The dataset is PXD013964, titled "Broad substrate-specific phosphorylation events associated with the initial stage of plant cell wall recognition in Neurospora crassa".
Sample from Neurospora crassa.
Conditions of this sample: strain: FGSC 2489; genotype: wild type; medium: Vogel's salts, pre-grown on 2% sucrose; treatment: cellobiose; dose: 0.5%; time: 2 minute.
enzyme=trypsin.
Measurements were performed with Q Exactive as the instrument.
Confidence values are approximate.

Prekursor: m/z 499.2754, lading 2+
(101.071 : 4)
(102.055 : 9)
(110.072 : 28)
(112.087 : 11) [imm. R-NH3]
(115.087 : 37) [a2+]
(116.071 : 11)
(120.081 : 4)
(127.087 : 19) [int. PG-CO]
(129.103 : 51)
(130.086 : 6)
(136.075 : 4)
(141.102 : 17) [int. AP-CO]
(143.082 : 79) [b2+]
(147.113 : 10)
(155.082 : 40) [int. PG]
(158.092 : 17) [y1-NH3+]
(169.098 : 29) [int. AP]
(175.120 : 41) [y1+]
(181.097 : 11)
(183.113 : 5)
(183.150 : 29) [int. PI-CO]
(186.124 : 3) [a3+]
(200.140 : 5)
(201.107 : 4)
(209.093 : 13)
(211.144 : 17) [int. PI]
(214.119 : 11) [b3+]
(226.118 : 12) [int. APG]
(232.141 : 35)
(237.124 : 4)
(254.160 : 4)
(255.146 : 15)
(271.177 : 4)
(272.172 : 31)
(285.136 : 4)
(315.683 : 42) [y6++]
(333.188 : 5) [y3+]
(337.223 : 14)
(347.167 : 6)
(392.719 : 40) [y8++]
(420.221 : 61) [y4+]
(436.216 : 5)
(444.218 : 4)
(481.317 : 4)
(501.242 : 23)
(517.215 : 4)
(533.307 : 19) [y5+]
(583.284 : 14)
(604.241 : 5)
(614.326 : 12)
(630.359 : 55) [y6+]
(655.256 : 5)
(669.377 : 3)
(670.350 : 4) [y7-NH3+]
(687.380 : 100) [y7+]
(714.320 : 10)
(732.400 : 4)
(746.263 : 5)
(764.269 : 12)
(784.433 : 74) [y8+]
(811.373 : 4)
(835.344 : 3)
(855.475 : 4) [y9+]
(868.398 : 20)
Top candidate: AAAPGPISASR
Match confidence: 0.99
Modified residues: none | Calculated mass: 996.5352 Da | Cleavages seen: 8 of 10 | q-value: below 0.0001 | Protein's organism: Neurospora crassa | Precursor neutral mass: 996.536 Da